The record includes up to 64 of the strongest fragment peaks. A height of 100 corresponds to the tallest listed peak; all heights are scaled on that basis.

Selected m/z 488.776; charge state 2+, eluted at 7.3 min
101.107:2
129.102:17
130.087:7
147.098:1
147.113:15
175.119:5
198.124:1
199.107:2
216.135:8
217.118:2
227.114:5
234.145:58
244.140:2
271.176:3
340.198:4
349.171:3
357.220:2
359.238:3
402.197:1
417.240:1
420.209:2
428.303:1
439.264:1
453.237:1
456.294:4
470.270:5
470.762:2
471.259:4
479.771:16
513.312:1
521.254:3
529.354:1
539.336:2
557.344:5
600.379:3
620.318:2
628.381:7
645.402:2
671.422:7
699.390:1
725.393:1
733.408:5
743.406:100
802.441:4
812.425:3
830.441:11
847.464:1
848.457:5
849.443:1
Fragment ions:
147.11  y1 +K
234.15  y2 +S
349.17  y3 +D
420.21  y4 +A
521.25  y5 +T
620.32  y6 +V
733.41  y7 +I
244.14  b2 +SR
357.22  b3 +I
456.29  b4 +V
557.34  b5 +T
628.38  b6 +A
743.41  b7 +D
830.44  b8 +S
129.10  y1-H2O
130.09  y1-NH3
216.14  y2-H2O
217.12  y2-NH3
402.20  y4-H2O
227.11  b2-NH3
340.20  b3-NH3
439.26  b4-NH3
539.34  b5-H2O
725.39  b7-H2O
812.43  b8-H2O
600.38  a6
802.44  a8
479.77  prec-H2O^2+
101.11  imm(K)
Top candidate: SRIVTADSK (high)
PTMs: none; Explained intensity: 86%; Cleavages seen: 7 of 8; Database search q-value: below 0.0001; From protein: Ketol-acid reductoisomerase (NADP(+)) (ilvC, Q6LZH4); Protein's organism: Methanococcus maripaludis; Precursor neutral mass: 975.537 Da; Order taken from the database: S1-R2

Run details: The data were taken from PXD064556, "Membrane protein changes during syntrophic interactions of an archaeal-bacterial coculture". The study covers Nitratidesulfovibrio vulgaris str. Hildenborough and Methanococcus maripaludis S2. Sample details: treatment: monoculture; material: whole cells; medium: CCMA medium, anaerobic, 37 °C; time: stationary phase. Protease: trypsin. For these measurements the instrument was Orbitrap Exploris 480 and fragmentation was done by HCD.